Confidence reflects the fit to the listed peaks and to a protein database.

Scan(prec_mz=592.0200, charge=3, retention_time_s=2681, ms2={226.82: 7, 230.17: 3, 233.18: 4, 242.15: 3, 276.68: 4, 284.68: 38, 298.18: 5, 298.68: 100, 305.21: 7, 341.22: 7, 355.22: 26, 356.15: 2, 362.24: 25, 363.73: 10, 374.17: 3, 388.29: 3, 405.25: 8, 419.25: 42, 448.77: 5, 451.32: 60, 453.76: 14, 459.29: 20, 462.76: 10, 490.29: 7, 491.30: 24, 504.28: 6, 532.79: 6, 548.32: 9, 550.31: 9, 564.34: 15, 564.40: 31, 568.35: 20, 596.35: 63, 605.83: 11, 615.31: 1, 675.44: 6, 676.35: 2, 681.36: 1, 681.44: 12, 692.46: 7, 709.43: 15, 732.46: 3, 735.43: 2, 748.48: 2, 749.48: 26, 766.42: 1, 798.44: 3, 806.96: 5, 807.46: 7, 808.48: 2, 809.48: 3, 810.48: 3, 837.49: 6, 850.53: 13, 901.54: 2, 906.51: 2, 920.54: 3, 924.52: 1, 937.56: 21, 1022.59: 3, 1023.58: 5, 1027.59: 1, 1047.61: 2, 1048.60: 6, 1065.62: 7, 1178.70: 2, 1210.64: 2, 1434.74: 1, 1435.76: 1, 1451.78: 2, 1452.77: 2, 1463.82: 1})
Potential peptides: {"[+304.2071]-GPHIQSTGQIK[+304.2071]": "near certain, 99%"}
Mods: a TMTpro tag on the N-terminus and a TMTpro tag on K11
Molecular formula: C66[13C]14H134N18[15N]4O22
Theoretical neutral mass: 1773.0394 Da
Precursor error: -0.7 ppm
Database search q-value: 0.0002
Taxon: Bdellovibrio bacteriovorus
Observed mass: 1773.038 Da
Order not shown by the fragments: none
Fragment matches:
242.15,internal IQ
298.68,b3++
305.21,intact tag
355.22,b4++
362.24,b1+
374.17,internal QSTG
419.25,b5++
451.32,y1+
453.76,b6-H2O++
459.29,b2+
462.76,b6++
504.28,b7-H2O++
532.79,b8-H2O++
564.40,y2+
568.35,a3+
596.35,b3+
605.83,b9++
675.44,y3-NH3+
681.44,a4+
692.46,y3+
709.43,b4+
732.46,y4-NH3+
749.48,y4+
837.49,b5+
850.53,y5+
906.51,b6-H2O+
920.54,y6-NH3+
924.52,b6+
937.56,y6+
1047.61,y7-H2O+
1048.60,y7-NH3+
1065.62,y7+
1178.70,y8+
1210.64,b9+

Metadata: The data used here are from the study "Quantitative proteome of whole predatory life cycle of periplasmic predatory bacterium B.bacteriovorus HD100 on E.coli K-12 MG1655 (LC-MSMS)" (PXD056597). Source species: Bdellovibrio bacteriovorus HD100. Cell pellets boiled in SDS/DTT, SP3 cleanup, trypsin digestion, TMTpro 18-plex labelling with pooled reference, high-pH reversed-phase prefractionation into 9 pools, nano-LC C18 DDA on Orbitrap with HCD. Recorded for this sample: strain: HD100 and K-12 MG1655; material: cell pellet; genotype: wild type; medium: Ca/HEPES buffer. The proteins underwent trypsin digestion. Which instrument? Orbitrap Fusion Lumos.